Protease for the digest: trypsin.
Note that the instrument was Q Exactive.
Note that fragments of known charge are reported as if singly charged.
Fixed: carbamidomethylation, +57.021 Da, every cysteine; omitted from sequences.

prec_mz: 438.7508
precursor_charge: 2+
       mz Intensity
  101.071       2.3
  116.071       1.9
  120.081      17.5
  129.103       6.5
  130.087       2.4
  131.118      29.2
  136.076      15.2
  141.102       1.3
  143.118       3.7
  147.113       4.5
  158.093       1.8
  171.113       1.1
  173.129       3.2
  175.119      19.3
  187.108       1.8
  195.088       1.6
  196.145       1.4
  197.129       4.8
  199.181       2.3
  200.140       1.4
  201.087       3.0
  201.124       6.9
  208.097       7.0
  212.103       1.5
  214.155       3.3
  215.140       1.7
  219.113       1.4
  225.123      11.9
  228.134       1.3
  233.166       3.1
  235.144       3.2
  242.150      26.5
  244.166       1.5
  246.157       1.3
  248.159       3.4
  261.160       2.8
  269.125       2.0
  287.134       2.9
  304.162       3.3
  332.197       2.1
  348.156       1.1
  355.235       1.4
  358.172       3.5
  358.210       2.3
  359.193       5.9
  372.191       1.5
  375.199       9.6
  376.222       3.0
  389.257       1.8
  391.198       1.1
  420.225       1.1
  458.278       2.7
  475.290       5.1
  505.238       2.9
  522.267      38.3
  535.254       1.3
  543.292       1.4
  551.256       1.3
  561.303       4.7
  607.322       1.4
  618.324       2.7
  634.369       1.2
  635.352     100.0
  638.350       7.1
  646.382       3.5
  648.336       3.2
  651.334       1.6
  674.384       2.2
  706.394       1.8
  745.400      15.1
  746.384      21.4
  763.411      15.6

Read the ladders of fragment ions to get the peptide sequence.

Precursor m/z 438.7508, charge 2+, neutral mass 875.487 Da.

y series, read from the C-terminus, beginning at water plus a proton (19.018):
y1 175.119: +156.101 = R
y2 304.162: +129.043 = E
y3 375.199: +71.037 = A
y4 522.267: +147.068 = F
y5 635.352: +113.085 = L/I
y6 763.411: +128.059 = Q
From the final y ion to the whole peptide (MH+): 113.08 = L/I

Here is the b series, read from the N-terminus and starting from a proton (1.007):
b2 242.150: +241.143 = maybe L/I + Q; order not shown
b3 355.235: +113.085 = L/I

The matched peptide is LQLFAER, calculated mass 875.487 Da. The steps do not tell L from I, so the letters chosen there are not shown by the ladders.

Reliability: confident
Ion assignments: 101.071 [imm Q]; 120.081 [imm F]; 158.093 [y1-17]; 175.119 [y1]; 201.087 [internal AE]; 214.155 [a2]; 219.113 [internal FA]; 225.123 [b2-17]; 233.166 [internal LF-28]; 242.150 [b2]; 261.160 [internal LF]; 287.134 [y2-17]; 304.162 [y2]; 332.197 [internal LFA]; 348.156 [internal FAE]; 355.235 [b3]; 358.172 [y3-17]; 375.199 [y3]; 505.238 [y4-17]; 522.267 [y4]; 618.324 [y5-17]; 635.352 [y5]; 745.400 [y6-18]; 746.384 [y6-17]; 763.411 [y6]